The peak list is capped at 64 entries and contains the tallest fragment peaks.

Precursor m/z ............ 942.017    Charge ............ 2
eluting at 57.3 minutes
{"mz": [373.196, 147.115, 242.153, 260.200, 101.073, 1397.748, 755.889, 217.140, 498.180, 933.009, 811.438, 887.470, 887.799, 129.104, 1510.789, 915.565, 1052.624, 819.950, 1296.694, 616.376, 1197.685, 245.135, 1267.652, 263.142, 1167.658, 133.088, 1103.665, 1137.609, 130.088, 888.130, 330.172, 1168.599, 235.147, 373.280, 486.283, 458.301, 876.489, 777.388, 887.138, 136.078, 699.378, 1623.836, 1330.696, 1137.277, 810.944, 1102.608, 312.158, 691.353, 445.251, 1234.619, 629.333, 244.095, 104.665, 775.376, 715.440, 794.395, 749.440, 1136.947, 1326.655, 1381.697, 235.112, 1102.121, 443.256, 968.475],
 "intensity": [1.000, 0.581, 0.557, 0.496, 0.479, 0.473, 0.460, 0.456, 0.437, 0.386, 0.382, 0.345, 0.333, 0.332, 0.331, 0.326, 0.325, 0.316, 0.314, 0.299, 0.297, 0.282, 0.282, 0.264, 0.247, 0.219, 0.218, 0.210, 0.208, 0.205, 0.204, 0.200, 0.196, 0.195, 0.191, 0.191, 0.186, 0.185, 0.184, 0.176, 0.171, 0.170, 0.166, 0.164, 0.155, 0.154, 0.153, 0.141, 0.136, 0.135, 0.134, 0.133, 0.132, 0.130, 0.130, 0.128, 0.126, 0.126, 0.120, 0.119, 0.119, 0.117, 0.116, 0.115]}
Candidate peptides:
  MLQLTEDHSLVNELLK [very high]
Modifications: none | Theoretical neutral mass: 1881.9870 Da | Intensity explained: 56% | Species: Carnobacterium divergens
Peak assignments: b3 373.196, y1 147.115, int. LQ 242.153, y2 260.200, immonium Q 101.073, y12 1397.748, a2 217.140, parent-H2O^2 933.009, y14-NH3^2 811.438, y1-H2O 129.104, y8 915.565, y9 1052.624, y14^2 819.950, y11 1296.694, y5 616.376, b2 245.135, b11 1267.652, y10 1167.658, y1-NH3 130.088, b4 486.283, y15^2 876.489, y12^2 699.378, b14 1623.836, y14-H2O^2 810.944, b12^2 691.353, int. NE 244.095, y6 715.440, b12 1381.697

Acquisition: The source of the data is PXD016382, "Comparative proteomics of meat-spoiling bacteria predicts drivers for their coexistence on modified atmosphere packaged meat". Recorded for this sample: material: bacterial cells; medium: meat simulation medium; time: exponential growth phase. Digest: trypsin. Setup: Q Exactive HF-X, HCD.